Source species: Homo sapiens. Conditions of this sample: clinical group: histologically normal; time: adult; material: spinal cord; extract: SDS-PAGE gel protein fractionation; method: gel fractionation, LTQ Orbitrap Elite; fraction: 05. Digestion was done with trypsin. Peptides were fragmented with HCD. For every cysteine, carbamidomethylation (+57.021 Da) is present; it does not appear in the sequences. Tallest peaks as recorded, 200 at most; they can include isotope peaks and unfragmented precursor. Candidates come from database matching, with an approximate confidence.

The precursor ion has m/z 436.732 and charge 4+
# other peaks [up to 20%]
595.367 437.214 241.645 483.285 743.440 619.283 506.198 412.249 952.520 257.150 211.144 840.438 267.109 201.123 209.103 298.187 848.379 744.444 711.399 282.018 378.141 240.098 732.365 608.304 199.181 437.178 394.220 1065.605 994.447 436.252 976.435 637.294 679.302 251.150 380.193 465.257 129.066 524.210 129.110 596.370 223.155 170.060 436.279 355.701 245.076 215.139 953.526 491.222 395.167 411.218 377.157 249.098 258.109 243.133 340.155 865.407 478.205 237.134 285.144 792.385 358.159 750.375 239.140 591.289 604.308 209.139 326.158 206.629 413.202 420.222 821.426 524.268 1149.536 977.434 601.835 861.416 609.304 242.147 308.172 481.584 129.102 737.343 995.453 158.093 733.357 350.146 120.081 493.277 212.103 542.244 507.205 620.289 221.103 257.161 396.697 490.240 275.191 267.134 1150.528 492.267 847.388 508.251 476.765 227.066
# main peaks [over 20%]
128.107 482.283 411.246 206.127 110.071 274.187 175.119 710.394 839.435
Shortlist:
- (+42.01)-LEQEHLLEDIAHVR: near certain
Mods: acetylation on the N-terminus | Chemical formula: C76H122N22O25 | Explained intensity: 75% | From protein: Neurofilament heavy polypeptide (NEFH, P12036) | Residues: 169-182 | Measured neutral mass: 1742.899 Da
Assigned peaks: 110.071 imm H, 128.107 a1, 129.110 a1 iso1, 158.093 y1-NH3, 175.119 y1, 206.127 y3 2+, 206.629 y3 2+ iso1, 209.103 int. AH, 209.139 int. HV-CO, 215.139 int. LE-CO, 223.155 int. HL-CO, 227.066 int. ED-H2O, 237.134 int. HV, 240.098 int. EQ-H2O, 241.645 y4 2+, 242.147 y4 2+ iso1, 243.133 int. LE, 245.076 int. ED, 249.098 int. EH-H2O, 251.150 int. HL, 257.150 a2, 257.161 y2-NH3, 258.109 int. EQ, 267.109 int. EH, 267.134 b2-H2O, 274.187 y2, 275.191 y2 iso1, 285.144 b2, 298.187 y5 2+, 308.172 int. AHV, 340.155 b5 2+, 355.701 y6 2+, 358.159 int. LED, 377.157 int. QEH-H2O, 380.193 int. EHL, 394.220 y3-NH3, 395.167 int. QEH, 396.697 b6 2+, 411.218 y7-H2O 2+, 411.246 y3, 412.249 y3 iso1, 413.202 b3, 420.222 y7 2+, 437.214 int. DIAH, 465.257 y4-NH3, 476.765 y8 2+, 482.283 y4, 483.285 y4 iso1, 493.277 int. EHLL, 508.251 int. QEHL, 524.210 int. EQEH, 542.244 b4, 595.367 y5, 596.370 y5 iso1, 601.835 y10 2+, 679.302 b5, 710.394 y6, 711.399 y6 iso1, 792.385 b6, 821.426 y7-H2O, 839.435 y7, 840.438 y7 iso1, 952.520 y8, 953.526 y8 iso1, 1065.605 y9, 1149.536 b9